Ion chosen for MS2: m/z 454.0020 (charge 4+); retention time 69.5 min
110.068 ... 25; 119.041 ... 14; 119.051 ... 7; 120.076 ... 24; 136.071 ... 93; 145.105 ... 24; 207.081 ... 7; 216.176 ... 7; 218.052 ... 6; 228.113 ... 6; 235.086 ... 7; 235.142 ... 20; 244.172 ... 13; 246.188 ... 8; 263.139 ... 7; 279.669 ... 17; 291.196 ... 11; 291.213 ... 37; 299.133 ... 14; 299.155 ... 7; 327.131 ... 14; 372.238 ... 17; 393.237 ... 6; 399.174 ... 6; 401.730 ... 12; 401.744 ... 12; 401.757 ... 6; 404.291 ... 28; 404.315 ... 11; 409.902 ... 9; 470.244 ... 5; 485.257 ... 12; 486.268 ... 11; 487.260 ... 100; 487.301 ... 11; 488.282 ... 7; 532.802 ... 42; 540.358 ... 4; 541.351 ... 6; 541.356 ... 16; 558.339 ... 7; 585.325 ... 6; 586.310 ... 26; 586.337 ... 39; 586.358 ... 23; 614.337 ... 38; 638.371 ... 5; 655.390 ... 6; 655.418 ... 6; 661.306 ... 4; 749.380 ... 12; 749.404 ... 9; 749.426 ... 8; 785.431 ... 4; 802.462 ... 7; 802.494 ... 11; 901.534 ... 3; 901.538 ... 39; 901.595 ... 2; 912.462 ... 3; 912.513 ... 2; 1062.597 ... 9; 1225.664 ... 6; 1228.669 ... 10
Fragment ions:
- y1, 291.213
- y3, 541.356
- y4, 655.390
- y5, 802.462
- y5(2+), 401.744
- y6, 901.538
- y7(2+), 532.802
- y8(2+), 614.337
- b2, 372.238
- b3, 487.260
- b4, 586.337
- b5, 749.404
- b6, 912.462
- y4-NH3, 638.371
- y5-NH3, 785.431
- b3-NH3, 470.244
- a4, 558.339
- internal FNH, 399.174
Proposed sequence: (+144.10)-VQDVYYVFNHLK(+144.10), near certain, 99%
PTMs: an iTRAQ 4-plex tag on the N-terminus and an iTRAQ 4-plex tag on K12
Elemental formula: C81[13C]6H129N19[15N]2O21
Mass error: -1.4 ppm
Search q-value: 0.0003
Order not fixed by the main ion series: V1-Q2, H10-L11

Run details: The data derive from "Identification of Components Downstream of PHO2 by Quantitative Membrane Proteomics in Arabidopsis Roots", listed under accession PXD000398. The sample was sourced from Arabidopsis thaliana. Recorded for this sample: material: root; fraction: SCX fraction 48. The protease used was trypsin. Tandem mass spectra were obtained on TripleTOF 5600.